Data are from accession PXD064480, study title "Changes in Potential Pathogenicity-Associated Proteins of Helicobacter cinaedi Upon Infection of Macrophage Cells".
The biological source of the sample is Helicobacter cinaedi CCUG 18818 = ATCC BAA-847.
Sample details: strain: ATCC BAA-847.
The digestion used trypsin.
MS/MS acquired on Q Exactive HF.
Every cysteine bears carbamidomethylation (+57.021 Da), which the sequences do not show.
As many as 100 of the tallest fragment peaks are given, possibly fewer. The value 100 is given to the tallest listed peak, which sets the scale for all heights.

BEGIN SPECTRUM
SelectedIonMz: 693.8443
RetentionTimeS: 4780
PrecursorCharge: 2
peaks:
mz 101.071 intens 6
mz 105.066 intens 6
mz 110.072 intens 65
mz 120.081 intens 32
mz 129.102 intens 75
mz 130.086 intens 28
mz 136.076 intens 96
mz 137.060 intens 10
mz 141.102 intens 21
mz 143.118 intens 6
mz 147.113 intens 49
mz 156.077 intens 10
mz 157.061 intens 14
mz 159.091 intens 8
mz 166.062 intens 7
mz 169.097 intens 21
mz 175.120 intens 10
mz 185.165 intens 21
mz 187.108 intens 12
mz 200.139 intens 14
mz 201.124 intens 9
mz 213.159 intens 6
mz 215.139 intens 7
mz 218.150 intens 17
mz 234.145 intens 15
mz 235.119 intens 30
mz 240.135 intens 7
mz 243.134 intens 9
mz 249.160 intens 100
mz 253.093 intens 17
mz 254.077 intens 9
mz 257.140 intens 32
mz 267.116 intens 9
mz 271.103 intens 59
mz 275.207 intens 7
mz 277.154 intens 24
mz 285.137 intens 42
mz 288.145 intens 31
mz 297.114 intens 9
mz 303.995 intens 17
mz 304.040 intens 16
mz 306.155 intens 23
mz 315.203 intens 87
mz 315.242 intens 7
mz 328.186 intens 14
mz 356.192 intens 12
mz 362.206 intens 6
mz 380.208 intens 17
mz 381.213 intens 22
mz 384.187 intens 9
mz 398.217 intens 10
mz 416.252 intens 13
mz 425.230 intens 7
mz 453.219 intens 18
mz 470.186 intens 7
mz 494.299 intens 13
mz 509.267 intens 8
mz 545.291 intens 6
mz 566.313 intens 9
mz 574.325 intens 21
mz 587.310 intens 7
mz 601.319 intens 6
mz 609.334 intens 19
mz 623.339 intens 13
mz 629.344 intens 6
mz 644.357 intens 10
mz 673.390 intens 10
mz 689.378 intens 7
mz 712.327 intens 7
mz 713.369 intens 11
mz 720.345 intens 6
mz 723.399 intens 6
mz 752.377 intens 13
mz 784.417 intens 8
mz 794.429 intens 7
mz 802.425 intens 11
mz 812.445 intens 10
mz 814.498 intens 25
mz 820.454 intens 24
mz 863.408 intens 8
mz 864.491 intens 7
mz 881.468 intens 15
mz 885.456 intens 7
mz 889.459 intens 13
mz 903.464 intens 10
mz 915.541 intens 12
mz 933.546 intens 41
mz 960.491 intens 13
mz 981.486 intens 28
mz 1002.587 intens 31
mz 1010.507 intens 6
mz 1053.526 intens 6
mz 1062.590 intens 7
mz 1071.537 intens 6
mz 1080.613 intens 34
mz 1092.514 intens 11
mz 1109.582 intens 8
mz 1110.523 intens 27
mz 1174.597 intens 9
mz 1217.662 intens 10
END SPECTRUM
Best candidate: YLETQEELFSK, probability 99%
Chemical formula: C63H95N13O22; Theoretical neutral mass: 1385.6715 Da; Mass error: +1.9 ppm; Intensity explained: 31%; Bond coverage: 8 of 10; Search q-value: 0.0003; Residues whose order the peaks leave open: Y1-L2, T4-Q5
Interpreted peaks: 249.160 [a2+], 136.076 [Imm-Y], 129.102 [y1-H2O+], 147.113 [y1+], 120.081 [Imm-F], 981.486 [y8+], 130.086 [y1-NH3+], 1110.523 [y9+], 277.154 [b2+], 381.213 [y3+], 234.145 [y2+], 623.339 [y5+], 494.299 [y4+], 752.377 [y6+], 1092.514 [y9-H2O+], 863.408 [y7-NH3+], 101.071 [Imm-Q]
Looks chimeric with: APHFLFVSATPAK, charge 2, m/z 693.38; its peaks: 169.097 [b2+], 218.150 [y2+], 306.155 [b3+], 315.203 [y3+], 416.252 [y4+], 673.390 [y7+], 812.445 [b7+], 820.454 [y8+], 1080.613 [y10+], 1217.662 [y11+]